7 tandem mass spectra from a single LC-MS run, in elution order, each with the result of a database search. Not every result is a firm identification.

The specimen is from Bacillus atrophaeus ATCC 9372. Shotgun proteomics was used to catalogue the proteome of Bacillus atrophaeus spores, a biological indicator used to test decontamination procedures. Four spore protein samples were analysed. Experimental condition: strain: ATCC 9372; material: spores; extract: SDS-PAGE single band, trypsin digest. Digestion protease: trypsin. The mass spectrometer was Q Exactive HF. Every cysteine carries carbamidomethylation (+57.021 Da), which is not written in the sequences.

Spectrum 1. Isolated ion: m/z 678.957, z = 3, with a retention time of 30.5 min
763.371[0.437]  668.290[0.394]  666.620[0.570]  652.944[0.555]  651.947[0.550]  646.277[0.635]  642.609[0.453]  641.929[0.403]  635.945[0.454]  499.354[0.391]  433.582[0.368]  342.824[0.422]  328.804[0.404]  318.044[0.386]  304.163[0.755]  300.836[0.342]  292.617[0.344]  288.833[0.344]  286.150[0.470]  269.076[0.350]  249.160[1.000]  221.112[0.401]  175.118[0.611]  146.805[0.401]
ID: no confident match

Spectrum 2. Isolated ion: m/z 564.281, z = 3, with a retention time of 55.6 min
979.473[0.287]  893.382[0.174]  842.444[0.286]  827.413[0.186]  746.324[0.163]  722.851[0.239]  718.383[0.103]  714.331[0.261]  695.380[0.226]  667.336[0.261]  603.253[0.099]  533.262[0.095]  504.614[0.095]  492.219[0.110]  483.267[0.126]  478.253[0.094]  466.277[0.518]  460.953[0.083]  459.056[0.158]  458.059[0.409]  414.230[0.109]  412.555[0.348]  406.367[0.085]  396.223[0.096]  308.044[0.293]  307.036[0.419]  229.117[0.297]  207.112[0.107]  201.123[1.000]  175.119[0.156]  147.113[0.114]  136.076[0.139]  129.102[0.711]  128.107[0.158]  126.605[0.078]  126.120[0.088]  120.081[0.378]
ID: DIEPEQHFTQPPPR
Estimated probability: 75%
Other possibilities: none of these (confidence 25%)
Annotation: {"120.081": "F immonium", "175.119": "y1", "201.123": "a2", "229.117": "b2", "466.277": "y4", "492.219": "internal PEQH", "667.336": "y11^2+", "695.380": "y6", "722.851": "y12-H2O^2+", "842.444": "y7"}

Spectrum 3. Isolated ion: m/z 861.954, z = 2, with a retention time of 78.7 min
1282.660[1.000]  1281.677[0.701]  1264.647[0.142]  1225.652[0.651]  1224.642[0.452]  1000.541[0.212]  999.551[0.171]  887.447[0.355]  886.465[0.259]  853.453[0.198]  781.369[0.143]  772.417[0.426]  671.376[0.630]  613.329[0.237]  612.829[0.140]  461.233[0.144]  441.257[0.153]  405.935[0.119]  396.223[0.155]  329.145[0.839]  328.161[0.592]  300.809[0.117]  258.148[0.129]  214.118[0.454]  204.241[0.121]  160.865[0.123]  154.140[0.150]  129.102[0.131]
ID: unknown

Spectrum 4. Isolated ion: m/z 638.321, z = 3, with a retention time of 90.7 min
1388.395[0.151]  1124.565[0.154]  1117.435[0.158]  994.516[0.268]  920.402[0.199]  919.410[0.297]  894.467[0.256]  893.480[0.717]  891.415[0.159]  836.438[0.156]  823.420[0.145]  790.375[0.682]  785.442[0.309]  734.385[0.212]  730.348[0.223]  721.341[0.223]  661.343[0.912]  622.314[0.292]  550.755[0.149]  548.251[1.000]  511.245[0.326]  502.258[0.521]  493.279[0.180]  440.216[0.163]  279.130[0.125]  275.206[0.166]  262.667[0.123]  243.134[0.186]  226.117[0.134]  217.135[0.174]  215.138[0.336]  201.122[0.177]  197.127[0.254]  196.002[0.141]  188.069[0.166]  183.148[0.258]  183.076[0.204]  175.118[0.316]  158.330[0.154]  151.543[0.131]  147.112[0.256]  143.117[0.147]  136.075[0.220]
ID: no confident match

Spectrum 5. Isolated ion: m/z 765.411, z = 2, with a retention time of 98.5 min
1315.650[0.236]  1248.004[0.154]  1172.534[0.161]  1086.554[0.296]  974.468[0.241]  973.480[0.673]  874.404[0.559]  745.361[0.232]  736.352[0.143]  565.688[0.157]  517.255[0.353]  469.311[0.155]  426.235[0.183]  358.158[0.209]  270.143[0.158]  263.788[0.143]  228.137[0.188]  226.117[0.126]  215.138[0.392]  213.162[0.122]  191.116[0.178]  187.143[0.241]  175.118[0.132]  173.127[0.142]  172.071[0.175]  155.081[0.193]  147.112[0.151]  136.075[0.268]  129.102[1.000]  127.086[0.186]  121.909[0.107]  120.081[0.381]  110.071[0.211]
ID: unassigned

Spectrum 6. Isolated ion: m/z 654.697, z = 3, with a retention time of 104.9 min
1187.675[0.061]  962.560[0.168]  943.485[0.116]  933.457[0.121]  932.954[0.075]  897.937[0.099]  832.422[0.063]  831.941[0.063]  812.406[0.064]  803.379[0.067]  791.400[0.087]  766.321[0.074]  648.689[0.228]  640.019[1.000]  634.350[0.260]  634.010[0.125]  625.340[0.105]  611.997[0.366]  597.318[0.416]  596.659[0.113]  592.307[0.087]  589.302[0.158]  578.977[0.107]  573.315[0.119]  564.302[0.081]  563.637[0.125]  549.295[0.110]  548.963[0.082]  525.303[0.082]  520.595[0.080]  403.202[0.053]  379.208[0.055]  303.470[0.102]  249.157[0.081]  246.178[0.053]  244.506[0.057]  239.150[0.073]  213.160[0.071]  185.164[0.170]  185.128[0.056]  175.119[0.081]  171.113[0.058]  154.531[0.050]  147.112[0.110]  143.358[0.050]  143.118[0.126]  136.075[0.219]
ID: no confident match

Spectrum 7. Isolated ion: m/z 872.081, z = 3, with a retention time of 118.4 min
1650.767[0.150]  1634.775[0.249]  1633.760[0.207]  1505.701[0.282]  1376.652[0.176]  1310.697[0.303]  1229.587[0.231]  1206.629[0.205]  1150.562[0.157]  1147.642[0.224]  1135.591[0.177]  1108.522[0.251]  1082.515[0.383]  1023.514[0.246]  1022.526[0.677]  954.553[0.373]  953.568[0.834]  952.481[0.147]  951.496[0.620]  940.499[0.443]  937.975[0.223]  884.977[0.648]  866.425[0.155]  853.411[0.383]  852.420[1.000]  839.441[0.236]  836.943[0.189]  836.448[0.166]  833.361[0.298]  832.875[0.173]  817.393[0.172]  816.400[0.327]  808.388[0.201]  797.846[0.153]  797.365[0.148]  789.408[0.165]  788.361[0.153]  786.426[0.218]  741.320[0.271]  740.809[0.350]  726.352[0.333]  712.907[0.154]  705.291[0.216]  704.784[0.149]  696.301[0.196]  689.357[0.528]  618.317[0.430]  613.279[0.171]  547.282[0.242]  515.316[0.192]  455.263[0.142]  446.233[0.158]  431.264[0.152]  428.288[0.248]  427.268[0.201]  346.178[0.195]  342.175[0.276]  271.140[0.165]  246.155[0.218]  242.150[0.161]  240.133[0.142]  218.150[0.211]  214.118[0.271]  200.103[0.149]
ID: no confident match